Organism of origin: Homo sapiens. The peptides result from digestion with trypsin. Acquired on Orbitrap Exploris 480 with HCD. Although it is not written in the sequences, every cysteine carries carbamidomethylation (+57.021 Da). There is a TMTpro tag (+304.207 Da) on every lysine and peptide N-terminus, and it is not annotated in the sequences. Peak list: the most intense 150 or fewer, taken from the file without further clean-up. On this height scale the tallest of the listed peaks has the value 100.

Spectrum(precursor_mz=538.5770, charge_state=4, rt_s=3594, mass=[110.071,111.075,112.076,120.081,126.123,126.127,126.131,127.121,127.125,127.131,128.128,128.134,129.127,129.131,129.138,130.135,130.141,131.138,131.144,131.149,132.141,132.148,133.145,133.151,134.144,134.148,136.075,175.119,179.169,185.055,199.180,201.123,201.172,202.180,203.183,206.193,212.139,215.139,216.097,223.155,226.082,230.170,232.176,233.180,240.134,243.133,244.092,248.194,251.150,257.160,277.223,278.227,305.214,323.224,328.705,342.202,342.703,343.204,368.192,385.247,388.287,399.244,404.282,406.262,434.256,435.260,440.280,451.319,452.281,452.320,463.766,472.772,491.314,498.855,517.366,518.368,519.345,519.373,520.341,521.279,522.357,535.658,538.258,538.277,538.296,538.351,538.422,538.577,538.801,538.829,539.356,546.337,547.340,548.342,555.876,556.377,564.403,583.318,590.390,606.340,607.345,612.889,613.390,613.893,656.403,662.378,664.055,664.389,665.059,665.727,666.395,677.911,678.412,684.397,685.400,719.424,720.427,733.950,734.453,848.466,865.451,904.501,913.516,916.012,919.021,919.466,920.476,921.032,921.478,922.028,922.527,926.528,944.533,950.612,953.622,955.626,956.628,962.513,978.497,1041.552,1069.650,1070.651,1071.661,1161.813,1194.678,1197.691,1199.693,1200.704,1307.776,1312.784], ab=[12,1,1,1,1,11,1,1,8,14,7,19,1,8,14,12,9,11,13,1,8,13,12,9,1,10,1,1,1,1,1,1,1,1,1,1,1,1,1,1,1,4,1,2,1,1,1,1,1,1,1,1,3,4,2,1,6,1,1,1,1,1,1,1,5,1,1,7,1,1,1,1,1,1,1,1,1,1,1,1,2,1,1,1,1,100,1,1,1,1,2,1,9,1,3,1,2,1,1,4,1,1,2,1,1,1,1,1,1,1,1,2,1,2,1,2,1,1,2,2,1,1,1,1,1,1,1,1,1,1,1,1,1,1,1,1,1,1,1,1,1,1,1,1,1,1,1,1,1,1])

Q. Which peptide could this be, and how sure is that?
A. EIHLEN[Deamidated]NKLK
Certainty: 99%
Other possibilities: none

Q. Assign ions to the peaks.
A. imm H 110.07; imm H isotope 111.08; tag reporter 126.12; tag reporter 126.13; tag reporter 126.13; tag reporter 127.12; tag reporter 127.13; tag reporter 127.13; tag reporter 128.13; tag reporter 128.13; tag reporter 129.13; tag reporter 129.13; tag reporter 129.14; tag reporter 130.14; tag reporter 130.14; tag reporter 131.14; tag reporter 131.14; tag reporter 131.15; tag reporter 132.14; tag reporter 132.15; tag reporter 133.15; tag reporter 133.15; tag reporter 134.14; tag reporter 134.15; internal LE-CO 215.14; internal IH-CO 223.16; internal LE 243.13; internal IH 251.15; intact tag 305.21; b3²⁺ 342.70; b3²⁺ isotope 343.20; b4²⁺ 399.24; a1 406.26; b1 434.26; b1 isotope 435.26; y1 451.32; y6³⁺ 452.28; y1 isotope 452.32; b5²⁺ 463.77; y3²⁺ 498.86; a2 519.35; b6²⁺ 521.28; y8³⁺ 535.66; prec⁴⁺ 538.58; prec⁴⁺ isotope 538.83; b2 547.34; b2 isotope 548.34; y4²⁺ 555.88; y4²⁺ isotope 556.38; y2 564.40; y5²⁺ 613.39; y5²⁺ isotope 613.89; a3 656.40; internal N[Deamidated]NK 662.38; b3-H2O 666.40; y6²⁺ 677.91; y6²⁺ isotope 678.41; b3 684.40; b3 isotope 685.40; y7²⁺ 734.45; b5 926.53; b6 1041.55

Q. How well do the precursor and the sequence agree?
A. The calculated m/z comes out at 538.5793, for an error of -4.3 ppm.

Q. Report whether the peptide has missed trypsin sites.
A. Yes; the enzyme missed 1, after K8.

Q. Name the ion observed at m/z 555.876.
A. Identity of m/z 555.876: y4²⁺ - the last 4 residues (NKLK), charge 2+.